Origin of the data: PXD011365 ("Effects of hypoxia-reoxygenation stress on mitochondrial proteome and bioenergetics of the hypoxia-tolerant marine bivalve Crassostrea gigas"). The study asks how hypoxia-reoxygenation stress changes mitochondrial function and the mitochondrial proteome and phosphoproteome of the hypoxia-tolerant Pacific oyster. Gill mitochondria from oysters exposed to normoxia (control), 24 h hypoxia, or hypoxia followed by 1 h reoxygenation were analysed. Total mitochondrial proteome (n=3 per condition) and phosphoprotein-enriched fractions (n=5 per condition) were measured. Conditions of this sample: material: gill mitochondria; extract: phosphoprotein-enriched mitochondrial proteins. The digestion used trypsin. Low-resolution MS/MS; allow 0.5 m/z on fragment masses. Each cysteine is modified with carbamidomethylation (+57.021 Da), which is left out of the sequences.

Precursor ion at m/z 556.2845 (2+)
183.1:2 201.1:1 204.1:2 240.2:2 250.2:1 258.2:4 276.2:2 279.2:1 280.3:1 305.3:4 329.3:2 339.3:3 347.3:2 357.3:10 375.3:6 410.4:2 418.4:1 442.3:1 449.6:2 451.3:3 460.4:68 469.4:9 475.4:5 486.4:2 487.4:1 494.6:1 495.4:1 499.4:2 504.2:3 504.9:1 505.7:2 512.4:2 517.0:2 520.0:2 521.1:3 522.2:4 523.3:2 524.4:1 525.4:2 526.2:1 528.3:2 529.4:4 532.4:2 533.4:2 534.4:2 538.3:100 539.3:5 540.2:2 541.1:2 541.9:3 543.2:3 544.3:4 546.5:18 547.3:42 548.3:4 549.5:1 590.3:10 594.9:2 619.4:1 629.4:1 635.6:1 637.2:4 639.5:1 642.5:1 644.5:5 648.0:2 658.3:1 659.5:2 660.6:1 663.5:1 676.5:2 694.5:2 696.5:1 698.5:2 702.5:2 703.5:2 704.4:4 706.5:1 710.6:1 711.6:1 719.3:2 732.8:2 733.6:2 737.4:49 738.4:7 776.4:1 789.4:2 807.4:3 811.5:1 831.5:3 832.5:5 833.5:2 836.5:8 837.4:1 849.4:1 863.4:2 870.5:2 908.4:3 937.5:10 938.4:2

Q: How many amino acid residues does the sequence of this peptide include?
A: 11 residues in total.

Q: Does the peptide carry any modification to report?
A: No, nothing to report.

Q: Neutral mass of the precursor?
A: 1110.554 Da, from (m/z − 1.00728) × 2.

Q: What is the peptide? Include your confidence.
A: SSTVFDGLTGK
ID confidence: secure
Runners-up: nothing close

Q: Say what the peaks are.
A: b3-H2O+ at 258.2, y3+ at 305.3, a4+ at 347.3, b4-H2O+ at 357.3, b4+ at 375.3, y9-H2O++ at 460.4, y9++ at 469.4, y5+ at 475.4, b5+ at 522.2, b5+ isotope at 523.3, precursor-H2O++ at 547.3, y6+ at 590.3, b6+ at 637.2, y7+ at 737.4, y7+ isotope at 738.4, b8+ at 807.4, y8+ at 836.5, y8+ isotope at 837.4, b9+ at 908.4, y9+ at 937.5, y9+ isotope at 938.4

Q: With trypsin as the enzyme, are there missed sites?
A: Missed sites: 0.

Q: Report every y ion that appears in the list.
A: y3, y5, y6, y7, y8 and y9.

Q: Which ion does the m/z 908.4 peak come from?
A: The peak at m/z 908.4 belongs to b9+, i.e. the first 9 residues (SSTVFDGLT), charge 1+.